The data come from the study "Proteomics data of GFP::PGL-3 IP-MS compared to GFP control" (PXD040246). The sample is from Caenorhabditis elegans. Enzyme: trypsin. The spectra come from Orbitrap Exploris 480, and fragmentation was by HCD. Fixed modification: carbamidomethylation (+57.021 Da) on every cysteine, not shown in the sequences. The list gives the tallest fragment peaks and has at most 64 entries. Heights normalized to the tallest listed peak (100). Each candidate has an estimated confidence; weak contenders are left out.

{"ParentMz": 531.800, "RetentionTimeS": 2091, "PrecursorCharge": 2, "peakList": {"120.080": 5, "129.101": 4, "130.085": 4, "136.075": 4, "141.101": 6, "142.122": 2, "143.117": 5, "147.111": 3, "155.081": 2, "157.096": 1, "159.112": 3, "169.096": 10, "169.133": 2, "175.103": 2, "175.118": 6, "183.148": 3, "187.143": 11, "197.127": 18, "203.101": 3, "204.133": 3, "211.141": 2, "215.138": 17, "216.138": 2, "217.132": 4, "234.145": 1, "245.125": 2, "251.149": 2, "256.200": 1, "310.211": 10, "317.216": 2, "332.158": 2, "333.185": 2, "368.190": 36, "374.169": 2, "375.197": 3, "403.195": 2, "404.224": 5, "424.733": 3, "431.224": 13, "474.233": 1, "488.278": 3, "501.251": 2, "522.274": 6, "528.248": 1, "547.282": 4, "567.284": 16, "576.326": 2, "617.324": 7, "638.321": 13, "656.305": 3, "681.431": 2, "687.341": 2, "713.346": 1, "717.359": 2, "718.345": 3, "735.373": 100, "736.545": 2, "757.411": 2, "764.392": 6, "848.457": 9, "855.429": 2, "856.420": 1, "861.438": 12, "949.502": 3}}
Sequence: LTIPAYAASR
Match confidence: very strong
Mods: none; Molecular formula: C48H79N13O14; Share of listed intensity explained: 69%; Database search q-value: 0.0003; Precursor neutral mass: 1061.585 Da
Peak identities: 175.118 -> y1 | 333.185 -> y3 | 404.224 -> y4 | 567.284 -> y5 | 638.321 -> y6 | 735.373 -> y7 | 368.190 -> y7(2+) | 848.457 -> y8 | 424.733 -> y8(2+) | 949.502 -> y9 | 215.138 -> b2 | 245.125 -> y2-NH3 | 717.359 -> y7-H2O | 718.345 -> y7-NH3 | 197.127 -> b2-H2O | 310.211 -> b3-H2O | 187.143 -> a2 | 141.101 -> internal-PA-CO | 169.096 -> internal-PA | 183.148 -> internal-IP-CO | 211.141 -> internal-IP | 332.158 -> internal-PAY | 403.195 -> internal-PAYA | 474.233 -> internal-PAYAA | 136.075 -> immonium Y